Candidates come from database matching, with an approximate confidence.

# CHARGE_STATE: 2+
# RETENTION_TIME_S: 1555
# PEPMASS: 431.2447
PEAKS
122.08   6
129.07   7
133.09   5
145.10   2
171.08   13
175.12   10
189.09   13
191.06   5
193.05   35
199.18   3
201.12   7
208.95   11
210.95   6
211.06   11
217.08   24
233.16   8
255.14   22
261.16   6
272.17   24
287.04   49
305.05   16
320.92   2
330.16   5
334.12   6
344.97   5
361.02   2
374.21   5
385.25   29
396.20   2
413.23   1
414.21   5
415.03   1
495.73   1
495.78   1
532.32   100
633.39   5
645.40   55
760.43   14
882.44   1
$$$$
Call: TDIFIPR (99%)
PTMs: none | Calculated mass: 860.4756 Da | Error: -0.9 ppm | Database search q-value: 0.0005 | Protein: S1 motif domain-containing protein (SS50377_10450, V6LXF8) | Measured neutral mass: 860.475 Da
Fragment annotation:
y4	532.32
y5	645.40
y3	385.25
y2	272.17
b2	217.08
y2-17	255.14
y6	760.43
a2	189.09
y1	175.12
internal IF-28	233.16
internal IF	261.16
b3	330.16

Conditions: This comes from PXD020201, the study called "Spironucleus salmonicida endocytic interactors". The sample was prepared from Spironucleus salmonicida. Sample conditions: extract: native anti-HA co-immunoprecipitation eluate. Digest: trypsin. Instrument for these spectra: Orbitrap Fusion Lumos.